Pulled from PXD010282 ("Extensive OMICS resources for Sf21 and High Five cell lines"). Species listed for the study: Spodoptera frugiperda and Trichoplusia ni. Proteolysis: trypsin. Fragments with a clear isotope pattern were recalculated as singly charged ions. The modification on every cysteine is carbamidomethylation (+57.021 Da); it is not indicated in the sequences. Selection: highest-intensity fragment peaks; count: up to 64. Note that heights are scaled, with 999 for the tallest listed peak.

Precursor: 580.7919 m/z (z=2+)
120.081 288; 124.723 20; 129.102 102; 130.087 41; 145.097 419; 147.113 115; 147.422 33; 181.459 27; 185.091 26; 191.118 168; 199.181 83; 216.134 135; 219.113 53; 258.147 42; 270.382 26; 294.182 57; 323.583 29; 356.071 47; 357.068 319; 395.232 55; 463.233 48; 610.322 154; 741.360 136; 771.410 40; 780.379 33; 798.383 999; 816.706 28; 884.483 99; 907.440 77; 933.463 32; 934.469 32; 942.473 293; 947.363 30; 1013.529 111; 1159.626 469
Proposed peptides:
1) FAKGM[Oxidation]SQTFK, 99%
PTMs: oxidation on M5
Chemical formula: C52H81N13O15S
Theoretical neutral mass: 1159.5696 Da
Precursor mass error: -0.3 ppm
Explained intensity: 28%
Bond coverage: 5 of 9
Observed mass: 1159.569 Da
Order not fixed by the main ion series: F1-A2, K3-M5, S6-Q7
Matched peaks:
- imm. F, 120.081
- y1-H2O, 129.102
- y1-NH3, 130.087
- y1, 147.113
- a2, 191.118
- b2, 219.113
- y2, 294.182
- y3, 395.232
- y5, 610.322
- y8, 942.473